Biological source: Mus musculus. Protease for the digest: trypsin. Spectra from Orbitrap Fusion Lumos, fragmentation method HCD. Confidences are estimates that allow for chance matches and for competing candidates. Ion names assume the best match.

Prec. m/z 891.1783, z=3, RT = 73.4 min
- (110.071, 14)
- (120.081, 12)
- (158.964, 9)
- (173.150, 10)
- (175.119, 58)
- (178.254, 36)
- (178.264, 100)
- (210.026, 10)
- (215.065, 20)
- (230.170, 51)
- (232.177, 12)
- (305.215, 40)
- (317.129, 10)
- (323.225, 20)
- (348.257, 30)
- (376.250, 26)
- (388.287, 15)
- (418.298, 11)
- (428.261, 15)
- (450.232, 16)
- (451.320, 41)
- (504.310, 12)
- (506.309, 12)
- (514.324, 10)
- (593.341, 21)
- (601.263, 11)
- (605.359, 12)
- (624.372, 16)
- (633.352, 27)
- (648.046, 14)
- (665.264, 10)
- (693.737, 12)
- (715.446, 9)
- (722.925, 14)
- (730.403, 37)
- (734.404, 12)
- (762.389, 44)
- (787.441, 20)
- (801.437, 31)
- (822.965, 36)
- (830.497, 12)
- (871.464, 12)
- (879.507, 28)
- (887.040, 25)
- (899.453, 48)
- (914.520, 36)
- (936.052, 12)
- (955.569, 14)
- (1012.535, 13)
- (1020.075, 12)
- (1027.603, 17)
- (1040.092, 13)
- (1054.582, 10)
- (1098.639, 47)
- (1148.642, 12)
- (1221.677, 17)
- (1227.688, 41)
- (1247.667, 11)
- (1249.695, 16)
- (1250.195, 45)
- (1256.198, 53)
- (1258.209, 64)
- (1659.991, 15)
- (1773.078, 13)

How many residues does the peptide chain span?
18 residues in total.

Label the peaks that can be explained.
175.119 = y1 +R, 506.309 = y4 +FLA, 593.341 = y5 +S, 730.403 = y6 +H, 801.437 = y7 +A, 914.520 = y8 +L, 1027.603 = y9 +L, 1098.639 = y10 +A, 1227.688 = y11 +E, 1659.991 = y12 +K(+304.21), 830.497 = y12++, 1773.078 = y13 +I, 887.040 = y13++, 955.569 = y14++ +H, 1148.642 = y17++ +QEE, 376.250 = b1 +(+304.21)-A, 504.310 = b2 +Q, 633.352 = b3 +E, 762.389 = b4 +E, 899.453 = b5 +H, 450.232 = b5++, 1012.535 = b6 +I, 722.925 = b7++ +K(+304.21), 787.441 = b8++ +E, 822.965 = b9++ +A, 879.507 = b10++ +L, 936.052 = b11++ +L, 1040.092 = b13++ +AH, 348.257 = a1, 605.359 = a3, 734.404 = a4, 871.464 = a5, 110.071 = H immonium, 120.081 = F immonium, 305.215 = cleaved tag

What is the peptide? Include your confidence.
(+304.21)-AQEEHIK(+304.21)EALLAHSFLAR
Certainty: very strong
Lower-ranked matches: none found

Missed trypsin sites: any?
Missed after K7; count 1.